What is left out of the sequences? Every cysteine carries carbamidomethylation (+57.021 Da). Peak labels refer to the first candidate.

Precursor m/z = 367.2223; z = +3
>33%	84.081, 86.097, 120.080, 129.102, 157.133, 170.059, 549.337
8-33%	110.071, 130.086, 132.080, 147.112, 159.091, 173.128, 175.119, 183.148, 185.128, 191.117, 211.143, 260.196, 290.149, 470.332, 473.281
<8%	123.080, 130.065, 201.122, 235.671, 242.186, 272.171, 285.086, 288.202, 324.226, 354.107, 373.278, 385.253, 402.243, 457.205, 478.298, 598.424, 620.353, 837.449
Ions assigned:
86.097 immonium L/I
129.102 y1-H2O
84.081 immonium K-NH3
159.091 immonium W
470.332 y4
147.112 y1
260.196 y2
130.086 y1-NH3
324.226 int PLL
235.671 y4++
598.424 y5
242.186 y2-H2O
373.278 y3
Best hit: WDSIKPLLK - high
Molecular formula: C53H86N12O13 | Precursor mass error: +1.2 ppm | Matched intensity: 46% | Backbone bonds with an ion: 5 of 8 | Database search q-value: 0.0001 | From protein: Triple functional domain protein (Trio, Q0KL02) | Organism: Mus musculus | Observed mass: 1098.645 Da | Stretches of unproven order: W1-I4

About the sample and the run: Sample origin: Mus musculus. Recorded for this sample: treatment: proximity labeling with Lamp1 bait. The peptides result from digestion with trypsin. The peptide ions were fragmented by HCD; the mass spectrometer was Q Exactive.